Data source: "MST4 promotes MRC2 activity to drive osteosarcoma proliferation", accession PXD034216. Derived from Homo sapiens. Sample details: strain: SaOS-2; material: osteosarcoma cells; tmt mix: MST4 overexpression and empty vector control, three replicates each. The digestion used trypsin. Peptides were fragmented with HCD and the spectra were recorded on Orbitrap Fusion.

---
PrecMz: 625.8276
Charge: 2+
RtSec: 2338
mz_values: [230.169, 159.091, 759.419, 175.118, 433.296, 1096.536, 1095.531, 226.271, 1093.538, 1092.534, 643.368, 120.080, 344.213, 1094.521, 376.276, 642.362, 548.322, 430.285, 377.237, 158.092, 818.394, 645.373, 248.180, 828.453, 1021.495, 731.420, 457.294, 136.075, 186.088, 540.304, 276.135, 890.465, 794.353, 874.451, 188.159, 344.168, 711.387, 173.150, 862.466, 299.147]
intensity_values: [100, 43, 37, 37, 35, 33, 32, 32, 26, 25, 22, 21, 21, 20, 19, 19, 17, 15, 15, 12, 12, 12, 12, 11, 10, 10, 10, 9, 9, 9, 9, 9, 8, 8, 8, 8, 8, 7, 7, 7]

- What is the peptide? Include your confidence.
  [+229.1629]-NLTSNMWR - 99%

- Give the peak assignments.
  230.17 cleaved tag | 159.09 immonium W | 759.42 b5 | 175.12 y1 | 344.21 b1 | 158.09 y1-NH3 | 645.37 b4 | 731.42 a5 | 457.29 b2 | 890.47 b6 | 794.35 y6 | 344.17 y2-NH3 | 862.47 a6

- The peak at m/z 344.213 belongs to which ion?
  mz=344.213; ion=b1; description=the first residue (N), charge 1+

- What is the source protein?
  Proteasome adapter and scaffold protein ECM29 (ECPAS, Q5VYK3), residues 1170 to 1177.

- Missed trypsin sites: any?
  No site was missed.

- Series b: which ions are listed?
  b1, b2, b4, b5 and b6.